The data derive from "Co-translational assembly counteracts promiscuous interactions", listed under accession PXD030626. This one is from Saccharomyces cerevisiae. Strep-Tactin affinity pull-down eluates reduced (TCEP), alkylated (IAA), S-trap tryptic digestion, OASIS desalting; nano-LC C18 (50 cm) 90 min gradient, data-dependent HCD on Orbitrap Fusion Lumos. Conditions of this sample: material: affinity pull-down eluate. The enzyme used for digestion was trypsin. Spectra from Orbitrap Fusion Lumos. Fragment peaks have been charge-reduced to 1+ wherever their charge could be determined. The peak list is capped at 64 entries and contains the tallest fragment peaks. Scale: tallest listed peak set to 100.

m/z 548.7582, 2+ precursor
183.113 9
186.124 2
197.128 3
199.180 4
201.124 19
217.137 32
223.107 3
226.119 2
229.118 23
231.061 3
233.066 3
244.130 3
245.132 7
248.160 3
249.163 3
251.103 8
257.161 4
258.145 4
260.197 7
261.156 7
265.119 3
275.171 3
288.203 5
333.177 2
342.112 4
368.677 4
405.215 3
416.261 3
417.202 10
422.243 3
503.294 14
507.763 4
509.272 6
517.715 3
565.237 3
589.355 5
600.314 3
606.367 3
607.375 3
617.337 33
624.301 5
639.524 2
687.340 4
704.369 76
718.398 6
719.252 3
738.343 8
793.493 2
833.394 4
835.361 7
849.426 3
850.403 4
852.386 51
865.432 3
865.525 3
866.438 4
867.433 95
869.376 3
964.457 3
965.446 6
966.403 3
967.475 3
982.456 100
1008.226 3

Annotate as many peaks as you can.
  275.171 y2
  422.243 y3
  509.272 y4
  624.301 y5
  738.343 y6
  852.386 y7
  245.132 b2
  257.161 y2-H2O
  258.145 y2-NH3
  405.215 y3-NH3
  835.361 y7-NH3
  966.403 y8-NH3
  217.137 a2

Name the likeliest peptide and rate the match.
* LMNNDSFQK (confidence 99%)